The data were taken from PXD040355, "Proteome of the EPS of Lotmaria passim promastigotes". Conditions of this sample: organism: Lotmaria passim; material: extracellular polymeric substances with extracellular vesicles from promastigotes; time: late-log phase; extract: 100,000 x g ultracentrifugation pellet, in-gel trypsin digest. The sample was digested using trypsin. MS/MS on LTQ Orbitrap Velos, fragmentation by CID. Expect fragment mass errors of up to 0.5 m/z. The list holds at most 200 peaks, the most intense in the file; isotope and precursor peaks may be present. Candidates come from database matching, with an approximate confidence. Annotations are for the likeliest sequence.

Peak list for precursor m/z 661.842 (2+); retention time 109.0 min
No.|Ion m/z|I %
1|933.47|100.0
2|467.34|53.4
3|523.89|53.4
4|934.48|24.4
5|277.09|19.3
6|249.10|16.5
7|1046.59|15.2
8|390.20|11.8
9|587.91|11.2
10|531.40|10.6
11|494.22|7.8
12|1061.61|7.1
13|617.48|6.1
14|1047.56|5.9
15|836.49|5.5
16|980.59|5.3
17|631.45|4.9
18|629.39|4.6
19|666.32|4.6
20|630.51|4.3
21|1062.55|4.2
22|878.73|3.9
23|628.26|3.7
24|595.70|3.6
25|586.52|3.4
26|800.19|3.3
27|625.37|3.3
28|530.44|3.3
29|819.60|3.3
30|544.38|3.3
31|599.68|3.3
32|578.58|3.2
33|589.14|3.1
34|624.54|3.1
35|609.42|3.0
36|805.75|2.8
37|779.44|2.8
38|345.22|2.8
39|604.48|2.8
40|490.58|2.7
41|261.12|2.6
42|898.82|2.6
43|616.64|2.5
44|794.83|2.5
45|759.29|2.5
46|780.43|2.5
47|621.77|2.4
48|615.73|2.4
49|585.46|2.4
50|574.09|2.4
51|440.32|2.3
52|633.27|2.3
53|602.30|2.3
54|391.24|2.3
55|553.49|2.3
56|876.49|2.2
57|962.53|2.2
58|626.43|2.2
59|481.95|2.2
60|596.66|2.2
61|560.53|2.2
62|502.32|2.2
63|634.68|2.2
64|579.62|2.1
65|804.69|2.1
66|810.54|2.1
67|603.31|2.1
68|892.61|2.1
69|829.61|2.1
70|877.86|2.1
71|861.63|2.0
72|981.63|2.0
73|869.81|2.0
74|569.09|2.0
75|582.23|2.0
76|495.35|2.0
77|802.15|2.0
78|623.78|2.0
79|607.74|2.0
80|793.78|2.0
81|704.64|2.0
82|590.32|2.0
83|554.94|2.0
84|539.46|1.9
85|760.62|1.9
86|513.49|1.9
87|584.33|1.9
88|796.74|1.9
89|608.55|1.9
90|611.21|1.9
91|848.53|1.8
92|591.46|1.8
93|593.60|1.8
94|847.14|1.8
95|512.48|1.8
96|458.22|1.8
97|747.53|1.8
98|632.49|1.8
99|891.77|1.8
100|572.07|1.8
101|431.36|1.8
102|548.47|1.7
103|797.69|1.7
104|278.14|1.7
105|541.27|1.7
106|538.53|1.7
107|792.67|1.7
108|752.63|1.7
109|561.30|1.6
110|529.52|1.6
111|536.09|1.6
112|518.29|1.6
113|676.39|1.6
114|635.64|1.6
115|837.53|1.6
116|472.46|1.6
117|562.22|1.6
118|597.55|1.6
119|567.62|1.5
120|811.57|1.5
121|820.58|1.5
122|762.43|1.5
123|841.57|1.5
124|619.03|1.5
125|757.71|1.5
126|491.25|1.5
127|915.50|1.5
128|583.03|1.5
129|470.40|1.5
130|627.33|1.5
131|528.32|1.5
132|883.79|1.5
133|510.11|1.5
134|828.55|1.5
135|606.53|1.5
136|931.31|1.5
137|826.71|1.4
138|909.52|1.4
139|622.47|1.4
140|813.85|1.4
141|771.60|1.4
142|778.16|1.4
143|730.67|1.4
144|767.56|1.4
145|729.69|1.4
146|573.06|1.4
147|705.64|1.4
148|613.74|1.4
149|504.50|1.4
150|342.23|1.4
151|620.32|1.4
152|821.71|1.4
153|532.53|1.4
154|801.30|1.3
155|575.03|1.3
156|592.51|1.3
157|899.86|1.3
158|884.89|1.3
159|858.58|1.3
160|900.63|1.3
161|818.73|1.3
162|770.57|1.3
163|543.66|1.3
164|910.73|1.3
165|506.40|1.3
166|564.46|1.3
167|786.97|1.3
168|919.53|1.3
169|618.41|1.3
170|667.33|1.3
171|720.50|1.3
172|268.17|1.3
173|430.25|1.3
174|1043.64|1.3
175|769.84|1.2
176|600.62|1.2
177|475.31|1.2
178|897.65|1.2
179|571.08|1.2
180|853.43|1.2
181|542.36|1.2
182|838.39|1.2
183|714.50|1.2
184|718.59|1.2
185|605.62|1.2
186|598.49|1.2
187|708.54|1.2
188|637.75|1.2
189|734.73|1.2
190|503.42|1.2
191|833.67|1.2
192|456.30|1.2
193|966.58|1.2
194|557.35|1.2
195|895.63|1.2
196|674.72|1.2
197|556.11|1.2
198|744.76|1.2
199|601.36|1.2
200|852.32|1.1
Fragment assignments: 494.22 -> y4, 609.42 -> y5, 666.32 -> y6, 779.44 -> y7, 836.49 -> y8, 933.47 -> y9, 467.34 -> y9 2+, 1046.59 -> y10, 523.89 -> y10 2+, 277.09 -> b2, 544.38 -> b5, 829.61 -> b8, 249.10 -> a2, 390.20 -> b3 or y7 2+, 495.35 -> y4 13C, 667.33 -> y6 13C, 837.53 -> y8 13C, 934.48 -> y9 13C, 1047.56 -> y10 13C
Top hit: YILPGLGDFGDR
Reliability: confident, 99%
Chemical formula: C61H91N15O18
Share of listed intensity explained: 48%
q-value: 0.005
Neutral mass: 1321.669 Da